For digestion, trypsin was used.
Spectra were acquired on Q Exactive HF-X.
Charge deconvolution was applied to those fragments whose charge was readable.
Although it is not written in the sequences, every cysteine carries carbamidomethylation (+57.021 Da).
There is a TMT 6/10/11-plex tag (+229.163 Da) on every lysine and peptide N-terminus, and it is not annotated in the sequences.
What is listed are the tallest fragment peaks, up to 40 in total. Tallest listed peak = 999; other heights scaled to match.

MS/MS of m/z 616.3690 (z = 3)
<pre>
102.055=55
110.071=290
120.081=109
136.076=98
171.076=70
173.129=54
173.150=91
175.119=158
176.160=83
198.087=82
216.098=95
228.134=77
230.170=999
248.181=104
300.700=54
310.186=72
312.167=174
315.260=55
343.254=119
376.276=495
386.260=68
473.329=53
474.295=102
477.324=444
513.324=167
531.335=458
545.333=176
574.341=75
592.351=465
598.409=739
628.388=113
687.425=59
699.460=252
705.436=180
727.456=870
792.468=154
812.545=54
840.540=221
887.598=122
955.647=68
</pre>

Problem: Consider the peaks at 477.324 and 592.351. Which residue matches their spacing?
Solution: With a residue mass of 115.027, aspartate (D) matches the gap of 115.027.

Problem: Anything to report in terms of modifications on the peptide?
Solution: None.

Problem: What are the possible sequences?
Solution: LTSPVINTSLDTK [0.99]

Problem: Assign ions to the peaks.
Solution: y1 at 376.28; y2 at 477.32; y3 at 592.35; y4 at 705.44; y5 at 792.47; b1 at 343.25; b3 at 531.34; b4 at 628.39; b5 at 727.46; b6 at 840.54; y3-18 at 574.34; y4-18 at 687.43; b3-18 at 513.32; a1 at 315.26; a5 at 699.46; a6 at 812.55; internal NT-18 at 198.09; internal NT at 216.10; internal IN at 228.13; whole tag at 230.17

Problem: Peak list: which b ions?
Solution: b1, b3, b4, b5 and b6.

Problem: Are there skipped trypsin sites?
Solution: Missed sites: 0.

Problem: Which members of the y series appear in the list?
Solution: y1, y2, y3, y4 and y5.

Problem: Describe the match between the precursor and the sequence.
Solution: Taking 616.3679 as the calculated m/z, the error equals +1.9 ppm.